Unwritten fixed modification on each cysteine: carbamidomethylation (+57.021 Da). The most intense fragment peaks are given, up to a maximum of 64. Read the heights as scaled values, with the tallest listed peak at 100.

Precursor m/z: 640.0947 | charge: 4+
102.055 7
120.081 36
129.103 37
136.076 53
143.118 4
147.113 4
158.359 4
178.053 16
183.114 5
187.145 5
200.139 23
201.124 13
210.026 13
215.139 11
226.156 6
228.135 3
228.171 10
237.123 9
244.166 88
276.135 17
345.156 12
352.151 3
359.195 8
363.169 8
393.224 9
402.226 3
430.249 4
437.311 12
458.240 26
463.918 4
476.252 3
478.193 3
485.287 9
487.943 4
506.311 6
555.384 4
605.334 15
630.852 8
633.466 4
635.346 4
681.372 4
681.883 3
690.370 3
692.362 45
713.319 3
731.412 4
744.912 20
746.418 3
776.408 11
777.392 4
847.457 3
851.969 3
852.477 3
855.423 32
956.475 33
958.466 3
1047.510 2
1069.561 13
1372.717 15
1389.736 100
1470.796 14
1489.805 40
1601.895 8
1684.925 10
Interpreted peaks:
imm. E	102.055
imm. F	120.081
y1-H2O	129.103
imm. Y	136.076
y1	147.113
int(TL-CO)	187.145
int(LN-CO)	200.139
int(TL)	215.139
y2-H2O	226.156
int(LN)	228.135
b2	228.171
y2	244.166
int(TYS)	352.151
y3	359.195
b12^3	463.918
int(GYQE)	478.193
b9^2	485.287
b5	555.384
y5	605.334
b11^2	630.852
y6	692.362
b13^2	744.912
y20^3	777.392
b15^2	851.969
b15^2 iso1	852.477
y7	855.423
y8	956.475
y9	1069.561
b12-NH3	1372.717
b12	1389.736
b13-H2O	1470.796
b14	1601.895
b15-H2O	1684.925
Assignment: VKTLLNDKGYQEVITYSFVDPK
Confidence: 99%
PTMs: none
Elemental formula: C118H185N27O36
Matched intensity: 71%
From protein: Phenylalanine--tRNA ligase beta subunit (pheT, Q8XE32)
Residues: 498-519
Residues the ladder does not order: V1-K2, T3-L5, N6-G9, Y10-Q11, F18-V19

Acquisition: The sample is from Escherichia coli. The sample: strain: chi1488 (minicell-producing); material: minicells (cell poles); extract: anti-GFP pull-down of MS2-GFP-bound RNA, on-bead tryptic digest. Digested with trypsin. Analysis was carried out on Q Exactive Plus. Peaks come from MaxQuant's processed lists, in which most multiply charged fragments are given as 1+.